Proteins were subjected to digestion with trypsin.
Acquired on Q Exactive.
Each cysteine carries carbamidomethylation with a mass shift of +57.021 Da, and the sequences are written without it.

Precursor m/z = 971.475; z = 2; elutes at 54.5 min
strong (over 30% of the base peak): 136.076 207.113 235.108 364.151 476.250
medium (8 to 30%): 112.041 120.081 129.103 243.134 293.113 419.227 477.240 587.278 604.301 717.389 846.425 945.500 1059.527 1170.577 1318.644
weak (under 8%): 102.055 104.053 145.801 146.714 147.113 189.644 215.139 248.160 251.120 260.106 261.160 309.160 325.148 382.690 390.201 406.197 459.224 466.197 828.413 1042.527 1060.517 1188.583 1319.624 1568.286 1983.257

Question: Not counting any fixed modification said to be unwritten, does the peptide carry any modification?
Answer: None to report.

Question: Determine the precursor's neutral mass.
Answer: Multiplying (m/z − 1.00728) by 2 gives a neutral mass of 1940.935 Da.

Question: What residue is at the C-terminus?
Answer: Lysine (K)

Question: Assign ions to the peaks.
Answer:
mz,ion
147.113,y1 +K
248.160,y2 +T
419.227,y4 +GN
476.250,y5 +G
604.301,y6 +Q
717.389,y7 +L
846.425,y8 +E
945.500,y9 +V
1059.527,y10 +N
1318.644,y12 +MQ
235.108,b2 +AY
364.151,b3 +E
477.240,b4 +L
129.103,y1-H2O
587.278,y6-NH3
828.413,y8-H2O
1042.527,y10-NH3
1170.577,y11-NH3
459.224,b4-H2O
207.113,a2
215.139,int. EL-CO
243.134,int. EL
260.106,int. MQ
261.160,int. LF
293.113,int. YE
390.201,int. ELF
406.197,int. YEL
102.055,imm. E
104.053,imm. M
120.081,imm. F
136.076,imm. Y

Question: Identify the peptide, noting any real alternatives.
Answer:
1. AYELFMQNVELQGGNTK 99%

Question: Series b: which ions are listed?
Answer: b2, b3 and b4.

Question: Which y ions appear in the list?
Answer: y1, y2, y4, y5, y6, y7, y8, y9, y10 and y12.